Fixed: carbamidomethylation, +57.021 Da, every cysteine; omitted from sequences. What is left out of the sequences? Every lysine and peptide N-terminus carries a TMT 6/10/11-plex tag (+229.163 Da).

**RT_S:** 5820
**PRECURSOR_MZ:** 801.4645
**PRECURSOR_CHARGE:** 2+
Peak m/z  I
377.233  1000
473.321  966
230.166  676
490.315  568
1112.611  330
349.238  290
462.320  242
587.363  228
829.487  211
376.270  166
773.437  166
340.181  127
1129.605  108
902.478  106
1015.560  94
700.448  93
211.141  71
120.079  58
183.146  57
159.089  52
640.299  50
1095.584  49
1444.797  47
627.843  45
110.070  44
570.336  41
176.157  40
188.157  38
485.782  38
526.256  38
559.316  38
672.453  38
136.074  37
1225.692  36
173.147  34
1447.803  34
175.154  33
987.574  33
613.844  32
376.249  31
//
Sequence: FIPLEWNPK
Assignment confidence: 0.99
Mods: only the fixed ones; Precursor error: -14.9 ppm; Explained intensity: 92%; Bond coverage: 8 of 8; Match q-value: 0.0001; Species: Mus musculus
Fragment matches: 120.079 -> immonium F, 159.089 -> immonium W, 183.146 -> int IP-CO, 211.141 -> int IP, 230.166 -> tag ion, 340.181 -> int PLE, 349.238 -> a1+, 376.270 -> y1+, 377.233 -> b1+, 462.320 -> a2+, 473.321 -> y2+, 490.315 -> b2+, 526.256 -> int PLEW, 570.336 -> y3-NH3+, 587.363 -> y3+, 640.299 -> int PLEWN, 672.453 -> a4+, 700.448 -> b4+, 773.437 -> y4+, 829.487 -> b5+, 902.478 -> y5+, 1015.560 -> y6+, 1095.584 -> y7-NH3+, 1112.611 -> y7+, 1129.605 -> b7+, 1225.692 -> y8+

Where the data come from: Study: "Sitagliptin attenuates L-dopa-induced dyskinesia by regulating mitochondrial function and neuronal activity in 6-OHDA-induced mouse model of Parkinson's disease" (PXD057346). The sample derives from Mus musculus. Experimental condition: run type: fraction series; material: striatum; mixed conditions: vehicle + L-dopa and sitagliptin + L-dopa; fraction: fraction 01. The protease used was trypsin. Setup: Orbitrap Exploris 240, HCD.